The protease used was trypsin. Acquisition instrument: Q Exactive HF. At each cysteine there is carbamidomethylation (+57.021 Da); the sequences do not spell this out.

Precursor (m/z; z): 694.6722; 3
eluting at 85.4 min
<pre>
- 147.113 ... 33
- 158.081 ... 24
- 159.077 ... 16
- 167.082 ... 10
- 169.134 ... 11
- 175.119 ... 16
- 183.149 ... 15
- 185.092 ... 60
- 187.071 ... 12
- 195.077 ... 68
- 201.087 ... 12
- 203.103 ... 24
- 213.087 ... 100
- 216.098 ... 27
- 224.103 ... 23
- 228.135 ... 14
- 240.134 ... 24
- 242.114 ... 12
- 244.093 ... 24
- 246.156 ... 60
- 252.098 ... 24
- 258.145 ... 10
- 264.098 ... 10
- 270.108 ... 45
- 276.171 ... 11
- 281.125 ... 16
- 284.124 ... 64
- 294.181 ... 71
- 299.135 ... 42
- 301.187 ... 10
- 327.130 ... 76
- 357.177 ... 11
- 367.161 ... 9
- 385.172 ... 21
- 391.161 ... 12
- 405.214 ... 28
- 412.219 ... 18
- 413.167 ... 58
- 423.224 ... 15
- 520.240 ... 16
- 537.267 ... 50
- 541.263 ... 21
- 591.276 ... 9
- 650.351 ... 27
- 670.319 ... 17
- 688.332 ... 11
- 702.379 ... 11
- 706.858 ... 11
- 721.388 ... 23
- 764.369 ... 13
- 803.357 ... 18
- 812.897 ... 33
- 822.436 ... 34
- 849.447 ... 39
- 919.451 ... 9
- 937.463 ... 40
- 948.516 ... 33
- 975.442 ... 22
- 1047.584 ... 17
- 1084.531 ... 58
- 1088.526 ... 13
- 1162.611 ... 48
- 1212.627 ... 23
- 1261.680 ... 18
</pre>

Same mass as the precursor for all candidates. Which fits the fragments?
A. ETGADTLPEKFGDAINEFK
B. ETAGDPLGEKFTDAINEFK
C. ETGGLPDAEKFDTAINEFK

Candidate C.

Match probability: 99%
Peak annotations: y1 at 147.113 | internal-TG at 159.077 | internal-DA at 187.071 | internal-AE at 201.087 | a2 at 203.103 | b2-H2O at 213.087 | internal-TGG at 216.098 | internal-IN at 228.135 | internal-EK-H2O at 240.134 | internal-NE at 244.093 | internal-EK at 258.145 | b3-H2O at 270.108 | y2-H2O at 276.171 | internal-PDA at 284.124 | y2 at 294.181 | b4-H2O at 327.130 | internal-INE at 357.177 | internal-NEF at 391.161 | y3-H2O at 405.214 | internal-PDAE at 413.167 | y3 at 423.224 | y4-NH3 at 520.240 | y4 at 537.267 | internal-PDAEK at 541.263 | y5 at 650.351 | internal-PDAEKF at 688.332 | y12++ at 706.858 | y6 at 721.388 | y13++ at 764.369 | y14++ at 812.897 | y7 at 822.436 | y8-H2O at 919.451 | y8 at 937.463 | y9 at 1084.531 | y10 at 1212.627
Likely co-fragmented peptide: KVDVVFELVDAR, charge 2, m/z 695.39; its peaks: y1 at 175.119 | y2 at 246.156 | y6 at 702.379 | y7 at 849.447 | y8 at 948.516 | y9 at 1047.584 | y10 at 1162.611 | y11 at 1261.680